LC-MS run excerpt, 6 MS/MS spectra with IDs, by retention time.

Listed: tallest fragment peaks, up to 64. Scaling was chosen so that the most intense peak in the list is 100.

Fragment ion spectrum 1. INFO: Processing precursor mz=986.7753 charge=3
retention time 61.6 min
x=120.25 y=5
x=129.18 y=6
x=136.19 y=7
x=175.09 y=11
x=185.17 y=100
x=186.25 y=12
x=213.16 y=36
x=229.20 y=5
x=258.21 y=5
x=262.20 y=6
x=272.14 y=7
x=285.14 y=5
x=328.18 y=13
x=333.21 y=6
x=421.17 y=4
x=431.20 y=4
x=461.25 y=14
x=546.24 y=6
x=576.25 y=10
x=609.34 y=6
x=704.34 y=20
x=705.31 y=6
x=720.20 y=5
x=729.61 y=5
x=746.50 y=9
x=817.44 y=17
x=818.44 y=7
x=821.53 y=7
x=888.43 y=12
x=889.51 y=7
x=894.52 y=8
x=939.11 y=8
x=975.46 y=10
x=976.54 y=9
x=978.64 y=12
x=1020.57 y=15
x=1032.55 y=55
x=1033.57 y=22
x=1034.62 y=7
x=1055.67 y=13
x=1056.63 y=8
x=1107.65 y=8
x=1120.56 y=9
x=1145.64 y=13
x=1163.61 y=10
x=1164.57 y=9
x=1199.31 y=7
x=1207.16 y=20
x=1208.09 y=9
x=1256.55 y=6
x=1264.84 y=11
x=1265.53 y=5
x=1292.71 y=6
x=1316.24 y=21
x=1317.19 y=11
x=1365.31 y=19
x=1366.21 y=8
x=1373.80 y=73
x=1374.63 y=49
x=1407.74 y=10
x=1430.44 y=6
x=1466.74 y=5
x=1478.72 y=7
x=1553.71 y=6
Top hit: VIDCDSSEAYANHSSSFIGSALQDQASR (prob. 90%)
Fragment assignments:
x=120.25 y=5 "n/a"
x=129.18 y=6 "n/a"
x=136.19 y=7 "Y immonium"
x=175.09 y=11 "y1"
x=185.17 y=100 "a2"
x=186.25 y=12 "n/a"
x=213.16 y=36 "b2"
x=229.20 y=5 "n/a"
x=258.21 y=5 "n/a"
x=262.20 y=6 "y2"
x=272.14 y=7 "n/a"
x=285.14 y=5 "n/a"
x=328.18 y=13 "b3"
x=333.21 y=6 "y3"
x=421.17 y=4 "n/a"
x=431.20 y=4 "b4"
x=461.25 y=14 "y4"
x=546.24 y=6 "b5"
x=576.25 y=10 "y5"
x=609.34 y=6 "n/a"
x=704.34 y=20 "y6"
x=705.31 y=6 "y6 iso1"
x=720.20 y=5 "b7"
x=729.61 y=5 "n/a"
x=746.50 y=9 "n/a"
x=817.44 y=17 "y7"
x=818.44 y=7 "y7 iso1"
x=821.53 y=7 "n/a"
x=888.43 y=12 "y8"
x=889.51 y=7 "y8 iso1"
x=894.52 y=8 "n/a"
x=939.11 y=8 "n/a"
x=975.46 y=10 "y9"
x=976.54 y=9 "n/a"
x=978.64 y=12 "n/a"
x=1020.57 y=15 "n/a"
x=1032.55 y=55 "y10"
x=1033.57 y=22 "y10 iso1"
x=1034.62 y=7 "n/a"
x=1055.67 y=13 "y20(2+)"
x=1056.63 y=8 "n/a"
x=1107.65 y=8 "n/a"
x=1120.56 y=9 "n/a"
x=1145.64 y=13 "y11"
x=1163.61 y=10 "y22(2+)"
x=1164.57 y=9 "n/a"
x=1199.31 y=7 "n/a"
x=1207.16 y=20 "y23(2+)"
x=1208.09 y=9 "n/a"
x=1256.55 y=6 "n/a"
x=1264.84 y=11 "y24(2+)"
x=1265.53 y=5 "n/a"
x=1292.71 y=6 "y12"
x=1316.24 y=21 "y25(2+)"
x=1317.19 y=11 "n/a"
x=1365.31 y=19 "n/a"
x=1366.21 y=8 "n/a"
x=1373.80 y=73 "y26(2+)"
x=1374.63 y=49 "n/a"
x=1407.74 y=10 "n/a"
x=1430.44 y=6 "n/a"
x=1466.74 y=5 "y14"
x=1478.72 y=7 "n/a"
x=1553.71 y=6 "y15"

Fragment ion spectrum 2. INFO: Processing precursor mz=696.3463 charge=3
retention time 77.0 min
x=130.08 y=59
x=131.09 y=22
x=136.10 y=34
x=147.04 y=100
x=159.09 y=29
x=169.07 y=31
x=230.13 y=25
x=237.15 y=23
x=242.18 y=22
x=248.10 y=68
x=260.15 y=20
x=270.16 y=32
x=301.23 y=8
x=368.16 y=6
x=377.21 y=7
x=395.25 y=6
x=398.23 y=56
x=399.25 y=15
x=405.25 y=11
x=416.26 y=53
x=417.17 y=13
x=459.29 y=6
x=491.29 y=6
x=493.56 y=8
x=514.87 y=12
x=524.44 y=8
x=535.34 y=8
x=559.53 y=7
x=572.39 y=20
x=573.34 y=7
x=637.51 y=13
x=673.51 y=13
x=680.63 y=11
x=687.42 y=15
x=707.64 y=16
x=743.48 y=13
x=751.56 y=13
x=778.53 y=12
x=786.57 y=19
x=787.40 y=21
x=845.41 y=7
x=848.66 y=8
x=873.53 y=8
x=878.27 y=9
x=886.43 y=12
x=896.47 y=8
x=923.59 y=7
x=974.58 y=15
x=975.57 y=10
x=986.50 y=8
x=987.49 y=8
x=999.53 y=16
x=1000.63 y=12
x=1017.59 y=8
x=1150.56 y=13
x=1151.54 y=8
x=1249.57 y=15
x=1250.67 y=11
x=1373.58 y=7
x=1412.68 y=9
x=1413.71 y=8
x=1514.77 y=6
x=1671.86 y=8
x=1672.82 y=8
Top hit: SATYCEQLLQHVQAVPATQ (prob. 90%)
Fragment assignments:
x=130.08 y=59 "y1-17"
x=131.09 y=22 "n/a"
x=136.10 y=34 "Y immonium"
x=147.04 y=100 "y1"
x=159.09 y=29 "b2"
x=169.07 y=31 "n/a"
x=230.13 y=25 "y2-18"
x=237.15 y=23 "n/a"
x=242.18 y=22 "b3-18"
x=248.10 y=68 "y2"
x=260.15 y=20 "b3"
x=270.16 y=32 "n/a"
x=301.23 y=8 "y3-18"
x=368.16 y=6 "n/a"
x=377.21 y=7 "n/a"
x=395.25 y=6 "a4"
x=398.23 y=56 "y4-18"
x=399.25 y=15 "n/a"
x=405.25 y=11 "b4-18"
x=416.26 y=53 "y4"
x=417.17 y=13 "y4 iso1"
x=459.29 y=6 "n/a"
x=491.29 y=6 "n/a"
x=493.56 y=8 "n/a"
x=514.87 y=12 "n/a"
x=524.44 y=8 "n/a"
x=535.34 y=8 "n/a"
x=559.53 y=7 "n/a"
x=572.39 y=20 "n/a"
x=573.34 y=7 "n/a"
x=637.51 y=13 "n/a"
x=673.51 y=13 "n/a"
x=680.63 y=11 "n/a"
x=687.42 y=15 "b12(2+)"
x=707.64 y=16 "n/a"
x=743.48 y=13 "n/a"
x=751.56 y=13 "b13(2+)"
x=778.53 y=12 "n/a"
x=786.57 y=19 "n/a"
x=787.40 y=21 "n/a"
x=845.41 y=7 "n/a"
x=848.66 y=8 "n/a"
x=873.53 y=8 "n/a"
x=878.27 y=9 "n/a"
x=886.43 y=12 "n/a"
x=896.47 y=8 "b8"
x=923.59 y=7 "n/a"
x=974.58 y=15 "n/a"
x=975.57 y=10 "n/a"
x=986.50 y=8 "n/a"
x=987.49 y=8 "n/a"
x=999.53 y=16 "n/a"
x=1000.63 y=12 "n/a"
x=1017.59 y=8 "n/a"
x=1150.56 y=13 "n/a"
x=1151.54 y=8 "n/a"
x=1249.57 y=15 "n/a"
x=1250.67 y=11 "n/a"
x=1373.58 y=7 "b12"
x=1412.68 y=9 "n/a"
x=1413.71 y=8 "n/a"
x=1514.77 y=6 "n/a"
x=1671.86 y=8 "b15"
x=1672.82 y=8 "b15 iso1"

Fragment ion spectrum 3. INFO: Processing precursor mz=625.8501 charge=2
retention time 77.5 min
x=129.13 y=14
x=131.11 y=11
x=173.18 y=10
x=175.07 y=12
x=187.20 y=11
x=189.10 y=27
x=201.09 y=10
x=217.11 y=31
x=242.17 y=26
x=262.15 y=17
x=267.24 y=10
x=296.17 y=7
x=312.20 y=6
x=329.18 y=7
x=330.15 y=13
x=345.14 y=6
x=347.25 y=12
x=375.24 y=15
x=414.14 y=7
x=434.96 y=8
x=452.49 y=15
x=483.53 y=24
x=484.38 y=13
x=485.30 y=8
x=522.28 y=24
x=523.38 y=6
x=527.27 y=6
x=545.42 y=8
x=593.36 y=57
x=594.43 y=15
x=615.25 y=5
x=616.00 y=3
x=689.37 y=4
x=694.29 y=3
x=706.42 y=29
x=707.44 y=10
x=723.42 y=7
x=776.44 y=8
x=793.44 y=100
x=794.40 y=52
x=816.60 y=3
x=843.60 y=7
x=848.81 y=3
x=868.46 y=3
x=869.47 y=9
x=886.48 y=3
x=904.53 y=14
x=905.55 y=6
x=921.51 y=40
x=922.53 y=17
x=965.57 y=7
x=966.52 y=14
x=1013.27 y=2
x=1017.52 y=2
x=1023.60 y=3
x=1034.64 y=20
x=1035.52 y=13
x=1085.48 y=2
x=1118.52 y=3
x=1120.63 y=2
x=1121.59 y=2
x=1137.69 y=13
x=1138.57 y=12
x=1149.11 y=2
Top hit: LCLQSIAFISR (prob. 90%)
Fragment assignments:
x=129.13 y=14 "n/a"
x=131.11 y=11 "n/a"
x=173.18 y=10 "n/a"
x=175.07 y=12 "y1"
x=187.20 y=11 "n/a"
x=189.10 y=27 "a2"
x=201.09 y=10 "n/a"
x=217.11 y=31 "b2"
x=242.17 y=26 "n/a"
x=262.15 y=17 "y2"
x=267.24 y=10 "n/a"
x=296.17 y=7 "n/a"
x=312.20 y=6 "b3-18"
x=329.18 y=7 "n/a"
x=330.15 y=13 "b3"
x=345.14 y=6 "n/a"
x=347.25 y=12 "n/a"
x=375.24 y=15 "y3"
x=414.14 y=7 "n/a"
x=434.96 y=8 "n/a"
x=452.49 y=15 "y8-18(2+)"
x=483.53 y=24 "n/a"
x=484.38 y=13 "n/a"
x=485.30 y=8 "n/a"
x=522.28 y=24 "y4"
x=523.38 y=6 "y4 iso1"
x=527.27 y=6 "b5-18"
x=545.42 y=8 "b5"
x=593.36 y=57 "y5"
x=594.43 y=15 "y5 iso1"
x=615.25 y=5 "n/a"
x=616.00 y=3 "n/a"
x=689.37 y=4 "y6-17"
x=694.29 y=3 "n/a"
x=706.42 y=29 "y6"
x=707.44 y=10 "y6 iso1"
x=723.42 y=7 "n/a"
x=776.44 y=8 "y7-17"
x=793.44 y=100 "y7"
x=794.40 y=52 "y7 iso1"
x=816.60 y=3 "n/a"
x=843.60 y=7 "n/a"
x=848.81 y=3 "n/a"
x=868.46 y=3 "n/a"
x=869.47 y=9 "n/a"
x=886.48 y=3 "n/a"
x=904.53 y=14 "y8-17"
x=905.55 y=6 "y8-17 iso1"
x=921.51 y=40 "y8"
x=922.53 y=17 "y8 iso1"
x=965.57 y=7 "n/a"
x=966.52 y=14 "n/a"
x=1013.27 y=2 "n/a"
x=1017.52 y=2 "y9-17"
x=1023.60 y=3 "n/a"
x=1034.64 y=20 "y9"
x=1035.52 y=13 "y9 iso1"
x=1085.48 y=2 "n/a"
x=1118.52 y=3 "n/a"
x=1120.63 y=2 "y10-17"
x=1121.59 y=2 "y10-17 iso1"
x=1137.69 y=13 "y10"
x=1138.57 y=12 "y10 iso1"
x=1149.11 y=2 "n/a"

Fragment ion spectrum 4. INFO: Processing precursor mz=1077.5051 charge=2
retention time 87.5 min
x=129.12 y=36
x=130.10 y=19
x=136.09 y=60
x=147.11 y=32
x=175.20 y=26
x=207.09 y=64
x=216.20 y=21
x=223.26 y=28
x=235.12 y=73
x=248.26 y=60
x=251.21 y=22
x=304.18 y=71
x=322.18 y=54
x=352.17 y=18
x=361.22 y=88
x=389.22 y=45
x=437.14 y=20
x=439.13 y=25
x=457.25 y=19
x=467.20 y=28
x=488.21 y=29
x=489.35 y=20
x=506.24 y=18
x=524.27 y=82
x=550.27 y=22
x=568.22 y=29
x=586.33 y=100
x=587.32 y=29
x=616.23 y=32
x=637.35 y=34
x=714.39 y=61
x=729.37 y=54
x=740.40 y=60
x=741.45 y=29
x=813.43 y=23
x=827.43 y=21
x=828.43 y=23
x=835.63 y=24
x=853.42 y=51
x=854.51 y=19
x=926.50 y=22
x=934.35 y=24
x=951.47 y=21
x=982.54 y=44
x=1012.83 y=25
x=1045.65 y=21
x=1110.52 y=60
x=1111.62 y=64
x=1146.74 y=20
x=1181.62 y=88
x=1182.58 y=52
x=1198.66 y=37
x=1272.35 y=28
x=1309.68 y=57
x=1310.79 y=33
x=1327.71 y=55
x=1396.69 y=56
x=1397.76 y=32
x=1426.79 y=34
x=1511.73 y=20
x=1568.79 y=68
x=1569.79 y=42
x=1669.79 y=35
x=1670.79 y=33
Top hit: SFSYTGDSQAQELCLYLTK (prob. 90%)
Fragment assignments:
x=129.12 y=36 "y1-18"
x=130.10 y=19 "n/a"
x=136.09 y=60 "Y immonium"
x=147.11 y=32 "y1"
x=175.20 y=26 "n/a"
x=207.09 y=64 "a2"
x=216.20 y=21 "n/a"
x=223.26 y=28 "n/a"
x=235.12 y=73 "b2"
x=248.26 y=60 "y2"
x=251.21 y=22 "n/a"
x=304.18 y=71 "b3-18"
x=322.18 y=54 "b3"
x=352.17 y=18 "n/a"
x=361.22 y=88 "y3"
x=389.22 y=45 "n/a"
x=437.14 y=20 "n/a"
x=439.13 y=25 "n/a"
x=457.25 y=19 "a4"
x=467.20 y=28 "b4-18"
x=488.21 y=29 "n/a"
x=489.35 y=20 "n/a"
x=506.24 y=18 "y4-18"
x=524.27 y=82 "y4"
x=550.27 y=22 "n/a"
x=568.22 y=29 "b5-18"
x=586.33 y=100 "b5"
x=587.32 y=29 "b5 iso1"
x=616.23 y=32 "n/a"
x=637.35 y=34 "y5"
x=714.39 y=61 "n/a"
x=729.37 y=54 "n/a"
x=740.40 y=60 "y6"
x=741.45 y=29 "y6 iso1"
x=813.43 y=23 "n/a"
x=827.43 y=21 "b8-18"
x=828.43 y=23 "n/a"
x=835.63 y=24 "y15(2+)"
x=853.42 y=51 "y7"
x=854.51 y=19 "y7 iso1"
x=926.50 y=22 "n/a"
x=934.35 y=24 "n/a"
x=951.47 y=21 "y17-18(2+)"
x=982.54 y=44 "y8"
x=1012.83 y=25 "n/a"
x=1045.65 y=21 "n/a"
x=1110.52 y=60 "y9"
x=1111.62 y=64 "n/a"
x=1146.74 y=20 "n/a"
x=1181.62 y=88 "y10"
x=1182.58 y=52 "y10 iso1"
x=1198.66 y=37 "n/a"
x=1272.35 y=28 "n/a"
x=1309.68 y=57 "y11"
x=1310.79 y=33 "y11 iso1"
x=1327.71 y=55 "n/a"
x=1396.69 y=56 "y12"
x=1397.76 y=32 "y12 iso1"
x=1426.79 y=34 "n/a"
x=1511.73 y=20 "y13"
x=1568.79 y=68 "y14"
x=1569.79 y=42 "y14 iso1"
x=1669.79 y=35 "y15"
x=1670.79 y=33 "y15 iso1"

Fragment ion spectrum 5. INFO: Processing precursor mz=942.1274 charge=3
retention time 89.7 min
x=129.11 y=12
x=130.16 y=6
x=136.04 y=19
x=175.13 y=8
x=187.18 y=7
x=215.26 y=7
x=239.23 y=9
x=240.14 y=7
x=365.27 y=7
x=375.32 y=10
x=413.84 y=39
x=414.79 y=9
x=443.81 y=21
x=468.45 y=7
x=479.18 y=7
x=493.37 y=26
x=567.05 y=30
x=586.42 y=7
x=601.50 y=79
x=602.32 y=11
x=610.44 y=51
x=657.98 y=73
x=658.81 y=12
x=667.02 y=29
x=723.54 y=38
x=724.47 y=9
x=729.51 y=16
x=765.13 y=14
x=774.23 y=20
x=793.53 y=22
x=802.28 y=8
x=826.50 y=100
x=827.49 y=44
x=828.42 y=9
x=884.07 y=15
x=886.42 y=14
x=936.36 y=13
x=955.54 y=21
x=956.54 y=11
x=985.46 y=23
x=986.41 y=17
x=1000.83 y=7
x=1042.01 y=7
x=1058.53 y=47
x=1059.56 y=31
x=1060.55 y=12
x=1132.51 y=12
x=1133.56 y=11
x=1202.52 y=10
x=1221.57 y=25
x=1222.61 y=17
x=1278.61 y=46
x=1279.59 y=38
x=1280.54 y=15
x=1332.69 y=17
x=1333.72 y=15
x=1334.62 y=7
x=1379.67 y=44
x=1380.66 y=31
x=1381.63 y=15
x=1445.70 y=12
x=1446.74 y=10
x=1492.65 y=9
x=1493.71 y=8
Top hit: ARHGGEDYVFSLLTGYCEPPTGVSLR (prob. 90%)
Fragment assignments:
x=129.11 y=12 "n/a"
x=130.16 y=6 "n/a"
x=136.04 y=19 "Y immonium"
x=175.13 y=8 "y1"
x=187.18 y=7 "n/a"
x=215.26 y=7 "n/a"
x=239.23 y=9 "n/a"
x=240.14 y=7 "n/a"
x=365.27 y=7 "n/a"
x=375.32 y=10 "y3"
x=413.84 y=39 "y8(2+)"
x=414.79 y=9 "n/a"
x=443.81 y=21 "b8(2+)"
x=468.45 y=7 "n/a"
x=479.18 y=7 "b5"
x=493.37 y=26 "b9(2+)"
x=567.05 y=30 "b10(2+)"
x=586.42 y=7 "n/a"
x=601.50 y=79 "n/a"
x=602.32 y=11 "n/a"
x=610.44 y=51 "b11(2+)"
x=657.98 y=73 "n/a"
x=658.81 y=12 "n/a"
x=667.02 y=29 "b12(2+) or b18(3+)"
x=723.54 y=38 "b13(2+)"
x=724.47 y=9 "n/a"
x=729.51 y=16 "y7"
x=765.13 y=14 "b14-18(2+)"
x=774.23 y=20 "b14(2+)"
x=793.53 y=22 "b15-18(2+)"
x=802.28 y=8 "b15(2+)"
x=826.50 y=100 "y8"
x=827.49 y=44 "y8 iso1"
x=828.42 y=9 "n/a"
x=884.07 y=15 "b16(2+)"
x=886.42 y=14 "b8"
x=936.36 y=13 "prec-18(3+)"
x=955.54 y=21 "y9"
x=956.54 y=11 "y9 iso1"
x=985.46 y=23 "b9"
x=986.41 y=17 "b9 iso1"
x=1000.83 y=7 "n/a"
x=1042.01 y=7 "n/a"
x=1058.53 y=47 "y10"
x=1059.56 y=31 "y10 iso1"
x=1060.55 y=12 "n/a"
x=1132.51 y=12 "b10"
x=1133.56 y=11 "n/a"
x=1202.52 y=10 "b11-17 or y22(2+)"
x=1221.57 y=25 "y11"
x=1222.61 y=17 "y11 iso1"
x=1278.61 y=46 "y12"
x=1279.59 y=38 "y12 iso1"
x=1280.54 y=15 "n/a"
x=1332.69 y=17 "b12"
x=1333.72 y=15 "b12 iso1"
x=1334.62 y=7 "n/a"
x=1379.67 y=44 "y13"
x=1380.66 y=31 "y13 iso1"
x=1381.63 y=15 "n/a"
x=1445.70 y=12 "b13"
x=1446.74 y=10 "b13 iso1"
x=1492.65 y=9 "y14"
x=1493.71 y=8 "y14 iso1"

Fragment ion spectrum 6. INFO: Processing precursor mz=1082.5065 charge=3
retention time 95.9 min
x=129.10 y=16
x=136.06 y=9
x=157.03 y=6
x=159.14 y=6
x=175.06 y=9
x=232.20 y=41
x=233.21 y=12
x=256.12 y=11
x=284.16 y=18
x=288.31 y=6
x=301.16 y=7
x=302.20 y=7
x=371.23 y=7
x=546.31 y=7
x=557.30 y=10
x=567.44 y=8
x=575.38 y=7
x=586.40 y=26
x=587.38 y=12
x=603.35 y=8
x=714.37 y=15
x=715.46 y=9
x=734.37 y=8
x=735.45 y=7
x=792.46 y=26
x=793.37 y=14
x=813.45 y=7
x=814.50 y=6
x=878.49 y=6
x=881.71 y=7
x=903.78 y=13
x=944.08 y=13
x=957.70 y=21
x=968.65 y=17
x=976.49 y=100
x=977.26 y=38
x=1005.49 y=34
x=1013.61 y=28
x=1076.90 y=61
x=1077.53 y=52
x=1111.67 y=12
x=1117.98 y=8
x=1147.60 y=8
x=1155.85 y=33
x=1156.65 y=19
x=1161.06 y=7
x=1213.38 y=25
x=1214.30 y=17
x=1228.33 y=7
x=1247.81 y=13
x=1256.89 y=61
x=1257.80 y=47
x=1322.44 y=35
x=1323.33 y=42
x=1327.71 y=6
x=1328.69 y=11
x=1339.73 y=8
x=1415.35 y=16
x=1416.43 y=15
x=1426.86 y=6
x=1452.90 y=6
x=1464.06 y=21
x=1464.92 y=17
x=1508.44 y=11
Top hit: ECSPWMSDFKVEFLRNELEIPGQYDGR (prob. 90%)
Fragment assignments:
x=129.10 y=16 "n/a"
x=136.06 y=9 "Y immonium"
x=157.03 y=6 "y1-18"
x=159.14 y=6 "W immonium"
x=175.06 y=9 "y1"
x=232.20 y=41 "y2"
x=233.21 y=12 "n/a"
x=256.12 y=11 "y4(2+)"
x=284.16 y=18 "n/a"
x=288.31 y=6 "n/a"
x=301.16 y=7 "n/a"
x=302.20 y=7 "n/a"
x=371.23 y=7 "n/a"
x=546.31 y=7 "n/a"
x=557.30 y=10 "n/a"
x=567.44 y=8 "n/a"
x=575.38 y=7 "a5"
x=586.40 y=26 "n/a"
x=587.38 y=12 "n/a"
x=603.35 y=8 "b5 or y15(3+)"
x=714.37 y=15 "n/a"
x=715.46 y=9 "n/a"
x=734.37 y=8 "b6"
x=735.45 y=7 "n/a"
x=792.46 y=26 "y7"
x=793.37 y=14 "y7 iso1"
x=813.45 y=7 "n/a"
x=814.50 y=6 "n/a"
x=878.49 y=6 "n/a"
x=881.71 y=7 "n/a"
x=903.78 y=13 "y15(2+)"
x=944.08 y=13 "y23(3+)"
x=957.70 y=21 "n/a"
x=968.65 y=17 "y16(2+)"
x=976.49 y=100 "y24(3+) or b16-18(2+)"
x=977.26 y=38 "n/a"
x=1005.49 y=34 "y25(3+) or b25(3+)"
x=1013.61 y=28 "n/a"
x=1076.90 y=61 "prec-18(3+)"
x=1077.53 y=52 "n/a"
x=1111.67 y=12 "n/a"
x=1117.98 y=8 "n/a"
x=1147.60 y=8 "y10"
x=1155.85 y=33 "y19(2+)"
x=1156.65 y=19 "n/a"
x=1161.06 y=7 "n/a"
x=1213.38 y=25 "y20(2+)"
x=1214.30 y=17 "n/a"
x=1228.33 y=7 "n/a"
x=1247.81 y=13 "y21-18(2+)"
x=1256.89 y=61 "y21(2+)"
x=1257.80 y=47 "n/a"
x=1322.44 y=35 "y22(2+)"
x=1323.33 y=42 "n/a"
x=1327.71 y=6 "n/a"
x=1328.69 y=11 "n/a"
x=1339.73 y=8 "n/a"
x=1415.35 y=16 "y23(2+)"
x=1416.43 y=15 "n/a"
x=1426.86 y=6 "n/a"
x=1452.90 y=6 "n/a"
x=1464.06 y=21 "y24(2+)"
x=1464.92 y=17 "n/a"
x=1508.44 y=11 "n/a"

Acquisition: The specimen is from Homo sapiens. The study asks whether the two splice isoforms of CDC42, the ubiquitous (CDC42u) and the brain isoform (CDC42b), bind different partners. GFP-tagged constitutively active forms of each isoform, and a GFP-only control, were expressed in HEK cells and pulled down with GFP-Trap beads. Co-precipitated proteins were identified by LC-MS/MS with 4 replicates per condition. For digestion, trypsin was used. Setup: Orbitrap Fusion, HCD. Fragment masses are of low resolution, good to about 0.5 m/z.